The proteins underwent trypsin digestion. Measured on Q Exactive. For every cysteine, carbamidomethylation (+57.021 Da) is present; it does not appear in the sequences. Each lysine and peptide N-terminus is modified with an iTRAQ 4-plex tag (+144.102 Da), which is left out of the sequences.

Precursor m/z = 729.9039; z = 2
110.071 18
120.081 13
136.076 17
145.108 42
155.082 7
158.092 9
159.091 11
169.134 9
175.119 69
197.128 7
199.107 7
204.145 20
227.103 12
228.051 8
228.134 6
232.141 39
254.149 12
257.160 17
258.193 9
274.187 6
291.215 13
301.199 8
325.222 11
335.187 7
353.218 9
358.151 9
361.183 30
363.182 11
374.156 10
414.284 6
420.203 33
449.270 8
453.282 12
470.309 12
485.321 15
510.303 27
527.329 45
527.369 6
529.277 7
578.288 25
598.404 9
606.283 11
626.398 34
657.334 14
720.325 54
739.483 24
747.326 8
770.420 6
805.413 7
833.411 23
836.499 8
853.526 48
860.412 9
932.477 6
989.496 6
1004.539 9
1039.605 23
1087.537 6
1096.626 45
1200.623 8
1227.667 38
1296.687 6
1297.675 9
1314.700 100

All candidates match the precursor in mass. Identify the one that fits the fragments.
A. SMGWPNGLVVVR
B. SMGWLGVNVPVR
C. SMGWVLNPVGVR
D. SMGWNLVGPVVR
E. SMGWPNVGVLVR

Option D. Match counts for b and y ions: 10 for A, 12 for B, 12 for C, 18 for D and 10 for E.

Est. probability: 99%
Peak annotations:
* 145.108 = cleaved tag
* 155.082 = int. GP
* 158.092 = y1-NH3+
* 159.091 = immonium W
* 169.134 = int. PV-CO
* 175.119 = y1+
* 197.128 = int. PV
* 204.145 = a1+
* 228.134 = int. NL
* 232.141 = b1+
* 254.149 = int. VGP
* 257.160 = y2-NH3+
* 274.187 = y2+
* 335.187 = a2+
* 353.218 = int. VGPV
* 358.151 = int. GWN
* 363.182 = b2+
* 420.203 = b3+
* 453.282 = y4-NH3+
* 470.309 = y4+
* 510.303 = y5-NH3+
* 527.329 = y5+
* 578.288 = a4+
* 606.283 = b4+
* 626.398 = y6+
* 720.325 = b5+
* 739.483 = y7+
* 805.413 = a6+
* 833.411 = b6+
* 836.499 = y8-NH3+
* 853.526 = y8+
* 932.477 = b7+
* 989.496 = b8+
* 1039.605 = y9+
* 1096.626 = y10+
* 1227.667 = y11+